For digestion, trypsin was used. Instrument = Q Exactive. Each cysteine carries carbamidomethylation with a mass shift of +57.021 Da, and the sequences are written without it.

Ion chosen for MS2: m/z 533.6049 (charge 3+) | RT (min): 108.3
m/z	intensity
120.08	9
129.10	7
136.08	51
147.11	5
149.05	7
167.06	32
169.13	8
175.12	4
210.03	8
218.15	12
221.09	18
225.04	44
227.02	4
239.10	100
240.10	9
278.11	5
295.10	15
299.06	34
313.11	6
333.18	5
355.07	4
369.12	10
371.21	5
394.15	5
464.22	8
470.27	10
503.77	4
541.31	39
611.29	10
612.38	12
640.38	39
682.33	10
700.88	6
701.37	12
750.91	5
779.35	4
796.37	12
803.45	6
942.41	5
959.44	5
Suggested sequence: RVDVAVYNAFMDAK
Confidence: 99%
Not ruled out: none
Mods: none
Calculated monoisotopic mass: 1597.7923 Da
Matched intensity: 44%
Backbone bonds with an ion: 11 of 13
Observed mass: 1597.793 Da
Peak identities: imm. F = 120.08 | y1-H2O = 129.10 | imm. Y = 136.08 | y1 = 147.11 | y2 = 218.15 | y3 = 333.18 | b3 = 371.21 | int(FMD) = 394.15 | y4 = 464.22 | b4 = 470.27 | b5 = 541.31 | y5 = 611.29 | a6 = 612.38 | b6 = 640.38 | y6 = 682.33 | y7-NH3 = 779.35 | y7 = 796.37 | b7 = 803.45 | y8-NH3 = 942.41 | y8 = 959.44